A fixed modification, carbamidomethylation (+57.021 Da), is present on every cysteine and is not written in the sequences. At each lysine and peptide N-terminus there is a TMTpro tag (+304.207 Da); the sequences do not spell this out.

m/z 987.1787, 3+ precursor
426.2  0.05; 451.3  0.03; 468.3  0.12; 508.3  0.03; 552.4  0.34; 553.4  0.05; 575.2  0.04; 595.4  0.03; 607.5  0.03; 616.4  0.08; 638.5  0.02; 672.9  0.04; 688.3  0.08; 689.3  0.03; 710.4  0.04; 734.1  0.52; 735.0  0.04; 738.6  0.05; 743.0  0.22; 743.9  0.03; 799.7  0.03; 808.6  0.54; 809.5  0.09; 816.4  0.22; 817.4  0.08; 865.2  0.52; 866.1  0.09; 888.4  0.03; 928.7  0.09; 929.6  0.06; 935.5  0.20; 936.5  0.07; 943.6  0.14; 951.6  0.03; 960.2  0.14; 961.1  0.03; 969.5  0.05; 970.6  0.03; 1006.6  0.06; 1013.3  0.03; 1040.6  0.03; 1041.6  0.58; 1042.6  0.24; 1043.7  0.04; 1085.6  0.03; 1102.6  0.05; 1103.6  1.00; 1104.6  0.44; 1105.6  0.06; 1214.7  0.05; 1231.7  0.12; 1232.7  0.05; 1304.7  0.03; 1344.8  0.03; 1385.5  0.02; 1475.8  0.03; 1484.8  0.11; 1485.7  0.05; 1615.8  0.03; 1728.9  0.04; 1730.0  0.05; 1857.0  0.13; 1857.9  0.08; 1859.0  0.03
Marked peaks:
  451.3 y1 +K
  508.3 y2 +G
  595.4 y3 +S
  710.4 y4 +D
  935.5 y6 +PQ
  468.3 y6^2
  1006.6 y7 +A
  1103.6 y8 +P
  552.4 y8^2
  1231.7 y9 +Q
  616.4 y9^2
  1344.8 y10 +L
  672.9 y10^2
  1475.8 y11 +M
  738.6 y11^2
  960.2 y15^2
  1041.6 b6
  1484.8 b10
  743.0 b10^2
  1615.8 b11 +M
  808.6 b11^2
  1728.9 b12 +L
  865.2 b12^2
  1857.0 b13 +Q
  1013.3 b15^2 +PA
  1085.6 y8-H2O
  1214.7 y9-NH3
  734.1 b10-H2O^2
  928.7 b13^2 or b5
  936.5 y6 13C
  1042.6 b6 13C
  1104.6 y8 13C
  1232.7 y9 13C
  1485.7 b10 13C
  1730.0 b12 13C
  1857.9 b13 13C
Likeliest peptide: TFPDYLPCSVMLQPAPQDSGK
ID confidence: 0.99
Calculated monoisotopic mass: 2958.5116 Da
Precursor mass error: +0.9 ppm
Bonds covered: 11 of 20
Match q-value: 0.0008
Protein match: S-arrestin (SAG, P10523)
Protein's organism: Homo sapiens
Residues whose order the peaks leave open: T1-L6, P7-V10, P16-Q17

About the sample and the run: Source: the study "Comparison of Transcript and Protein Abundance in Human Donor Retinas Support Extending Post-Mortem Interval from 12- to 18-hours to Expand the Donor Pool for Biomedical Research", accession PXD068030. The sample analysed here came from Homo sapiens. Sample conditions: material: retina (macular punch inferior to fovea); mixed in multiplex: post-mortem interval 12 h and 18 h, 7 donors; fraction: high pH fraction 30% acetonitrile. The protease used was trypsin. Spectra were acquired by CID fragmentation; the instrument was Orbitrap Eclipse. Fragment m/z values are accurate only to about 0.5.